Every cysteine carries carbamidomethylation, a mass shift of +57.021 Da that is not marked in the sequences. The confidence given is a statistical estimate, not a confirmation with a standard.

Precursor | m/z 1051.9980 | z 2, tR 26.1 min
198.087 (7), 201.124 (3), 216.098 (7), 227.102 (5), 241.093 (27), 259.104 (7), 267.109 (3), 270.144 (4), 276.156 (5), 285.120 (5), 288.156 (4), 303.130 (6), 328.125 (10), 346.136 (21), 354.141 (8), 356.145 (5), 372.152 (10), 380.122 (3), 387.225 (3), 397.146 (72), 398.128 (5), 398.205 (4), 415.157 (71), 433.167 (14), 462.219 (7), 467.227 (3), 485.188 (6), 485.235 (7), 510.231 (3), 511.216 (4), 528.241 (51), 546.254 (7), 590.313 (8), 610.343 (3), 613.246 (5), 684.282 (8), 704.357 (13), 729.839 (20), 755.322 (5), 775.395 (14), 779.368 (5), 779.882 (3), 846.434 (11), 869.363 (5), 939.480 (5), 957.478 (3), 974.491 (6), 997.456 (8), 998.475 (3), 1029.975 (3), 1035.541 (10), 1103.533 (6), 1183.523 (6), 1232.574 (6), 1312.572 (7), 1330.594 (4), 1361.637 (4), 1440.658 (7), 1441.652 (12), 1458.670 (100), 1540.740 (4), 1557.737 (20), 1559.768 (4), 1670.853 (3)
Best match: [Carbamyl]-SQSSIVPEEEQAANKGEEK
Posterior probability: 99%
PTMs: carbamylation on the N-terminus
Molecular formula: C85H139N25O37
Theoretical neutral mass: 2101.9764 Da
Precursor error: +2.4 ppm
Matched intensity: 72%
Source protein: SWI/SNF-related matrix-associated actin-dependent regulator of chromatin subfamily E member 1 (SMARCE1, Q969G3)
Taxon: Homo sapiens
Order taken from the database: S1-Q2, P7-E8, G16-E17, E18-K19
Fragment assignments: y2 (276.156), y4 (462.219), y5 (590.313), y6 (704.357), y7 (775.395), y8 (846.434), y9 (974.491), y10 (1103.533), y11 (1232.574), y13 (1458.670), y13²⁺ (729.839), y14 (1557.737), y14²⁺ (779.368), b2 (259.104), b3 (346.136), b4 (433.167), b5 (546.254), y13-H2O (1440.658), y13-NH3 (1441.652), b2-H2O (241.093), b3-H2O (328.125), b4-H2O (415.157), b5-H2O (528.241), QS-H2O internal (198.087), SI internal (201.124), QS internal (216.098), PE internal (227.102), SSI-H2O internal (270.144), QSS-H2O internal (285.120), SSI internal (288.156), QSS internal (303.130), PEE internal (356.145), SSIV internal (387.225), PEEE internal (485.188), PEEEQ internal (613.246), PEEEQA internal (684.282)

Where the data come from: The sample analysed here came from Homo sapiens. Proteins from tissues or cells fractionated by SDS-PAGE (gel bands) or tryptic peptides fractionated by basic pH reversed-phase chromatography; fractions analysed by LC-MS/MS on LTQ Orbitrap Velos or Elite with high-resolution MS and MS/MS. Recorded for this sample: clinical group: histologically normal; time: adult; material: monocytes; extract: basic reversed-phase peptide fractionation; method: basic reversed-phase fractionation, LTQ Orbitrap Elite; fraction: 07. Digestion was done with trypsin. Precursors were fragmented using HCD.